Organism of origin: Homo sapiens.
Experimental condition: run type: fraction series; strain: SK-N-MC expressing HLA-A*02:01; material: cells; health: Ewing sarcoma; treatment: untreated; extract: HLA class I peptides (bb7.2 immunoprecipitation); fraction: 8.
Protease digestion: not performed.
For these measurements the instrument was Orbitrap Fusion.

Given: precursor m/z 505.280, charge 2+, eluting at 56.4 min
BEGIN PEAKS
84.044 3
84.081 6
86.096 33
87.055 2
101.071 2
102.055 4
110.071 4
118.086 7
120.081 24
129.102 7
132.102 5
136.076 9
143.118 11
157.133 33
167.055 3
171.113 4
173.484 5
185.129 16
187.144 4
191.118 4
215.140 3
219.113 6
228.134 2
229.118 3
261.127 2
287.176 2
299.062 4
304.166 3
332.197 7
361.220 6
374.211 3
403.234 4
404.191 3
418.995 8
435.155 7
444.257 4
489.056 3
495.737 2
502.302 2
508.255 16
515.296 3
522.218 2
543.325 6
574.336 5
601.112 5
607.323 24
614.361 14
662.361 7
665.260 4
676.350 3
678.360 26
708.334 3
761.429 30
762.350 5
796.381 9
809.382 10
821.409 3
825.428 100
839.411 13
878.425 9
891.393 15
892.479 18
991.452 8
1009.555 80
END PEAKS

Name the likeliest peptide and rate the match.
#1 AIFAVM(ox)SRV | 99%

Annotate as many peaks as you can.
86.096,immonium L/I
118.086,y1
120.081,immonium F
143.118,int AV-CO
157.133,a2
171.113,int AV
185.129,b2
191.118,int FA-CO
219.113,int FA
304.166,y5++
332.197,b3
361.220,y3
403.234,b4
444.257,y4-CH4SO
502.302,b5
508.255,y4
543.325,y5-CH4SO
607.323,y5
614.361,y6-CH4SO
678.360,y6
761.429,y7-CH4SO
825.428,y7
892.479,b8
1009.555,p

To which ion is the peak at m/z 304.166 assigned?
m/z 304.166 represents y5++, namely the last 5 residues (VMSRV), charge 2+.

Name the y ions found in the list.
y1, y3, y4, y5, y6 and y7.

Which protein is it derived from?
Translation initiation factor eIF2B subunit beta (EIF2B2, P49770), residues 221 to 229.